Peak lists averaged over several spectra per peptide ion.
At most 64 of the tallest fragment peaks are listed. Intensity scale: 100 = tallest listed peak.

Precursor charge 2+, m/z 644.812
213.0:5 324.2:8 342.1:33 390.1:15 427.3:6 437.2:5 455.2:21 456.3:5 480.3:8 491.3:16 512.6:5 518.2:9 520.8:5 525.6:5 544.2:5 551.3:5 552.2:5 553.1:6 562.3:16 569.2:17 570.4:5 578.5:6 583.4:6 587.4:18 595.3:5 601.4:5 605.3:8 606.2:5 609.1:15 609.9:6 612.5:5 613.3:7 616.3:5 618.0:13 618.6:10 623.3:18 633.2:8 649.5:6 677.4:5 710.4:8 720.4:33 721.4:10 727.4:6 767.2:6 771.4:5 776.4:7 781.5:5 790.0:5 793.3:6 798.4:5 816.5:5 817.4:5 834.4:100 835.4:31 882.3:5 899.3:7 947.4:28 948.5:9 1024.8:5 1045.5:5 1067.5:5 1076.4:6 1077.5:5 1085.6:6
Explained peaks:
* 390.1 = y(3)
* 491.3 = y(4)
* 562.3 = y(5)
* 720.4 = y(7)
* 834.4 = y(8)
* 947.4 = y(9)
* 587.4 = y(11)^2
* 213.0 = b(2)
* 342.1 = b(3)
* 455.2 = b(4)
* 569.2 = b(5)
* 727.4 = b(7)
* 798.4 = b(8)
* 899.3 = b(9)
* 1085.6 = b(10)
* 544.2 = y(5)-H2O
* 817.4 = y(8)-NH3
* 324.2 = b(3)-H2O
* 437.2 = b(4)-H2O
* 551.3 = b(5)-H2O
* 623.3 = b(6)-NH3
* 882.3 = b(9)-NH3
* 1067.5 = b(10)-H2O
* 456.3 = b(4) iso1
* 721.4 = y(7) iso1
* 835.4 = y(8) iso1
* 948.5 = y(9) iso1
Assignment: DPELNASATWGK
Match confidence: very strong
Modified residues: none
Formula: C56H85N15O20
Monoisotopic mass: 1287.6095 Da
Bond coverage: 9 of 11
Species: Schizosaccharomyces pombe
Residues whose order the peaks leave open: A6-S7, G11-K12

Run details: Organism(s): Schizosaccharomyces pombe. The peptide ions were fragmented by CID. Fragment m/z values are accurate only to about 0.5.